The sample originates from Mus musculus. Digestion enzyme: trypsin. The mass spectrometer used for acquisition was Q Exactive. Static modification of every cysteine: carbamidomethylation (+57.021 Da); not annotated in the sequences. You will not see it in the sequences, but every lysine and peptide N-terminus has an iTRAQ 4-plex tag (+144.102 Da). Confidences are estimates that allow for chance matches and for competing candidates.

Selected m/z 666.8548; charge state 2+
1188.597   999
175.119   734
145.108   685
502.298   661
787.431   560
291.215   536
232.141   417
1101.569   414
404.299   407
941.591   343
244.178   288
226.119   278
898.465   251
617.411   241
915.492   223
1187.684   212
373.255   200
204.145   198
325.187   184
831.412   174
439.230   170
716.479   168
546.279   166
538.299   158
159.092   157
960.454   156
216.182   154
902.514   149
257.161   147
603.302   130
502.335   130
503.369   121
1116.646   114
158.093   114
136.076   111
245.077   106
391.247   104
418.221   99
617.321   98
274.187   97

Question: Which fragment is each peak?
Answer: 175.119: y1 | 145.108: intact tag | 502.298: y4 | 787.431: y7 | 232.141: b1 | 1101.569: y9 | 898.465: y8-NH3 | 915.492: y8 | 373.255: y3 | 204.145: a1 | 831.412: b6 | 546.279: b3 | 159.092: immonium W | 960.454: b7 | 257.161: y2-NH3 | 603.302: b4 | 158.093: y1-NH3 | 245.077: int(DE) | 418.221: b2 | 617.321: y5 | 274.187: y2

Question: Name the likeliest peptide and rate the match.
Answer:
1) SWQGLDEVVR (prob. 99%)

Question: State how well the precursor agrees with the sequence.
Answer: The theoretical m/z is 666.8551, which gives an error of -0.4 ppm.

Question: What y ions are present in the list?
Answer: y1, y2, y3, y4, y5, y7, y8 and y9.

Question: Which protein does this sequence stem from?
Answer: Vacuolar protein sorting-associated protein 33B (Vps33b, P59016), residues 533 to 542.

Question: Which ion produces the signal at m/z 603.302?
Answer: That peak, m/z 603.302, is b4: the first 4 residues (SWQG), charge 1+.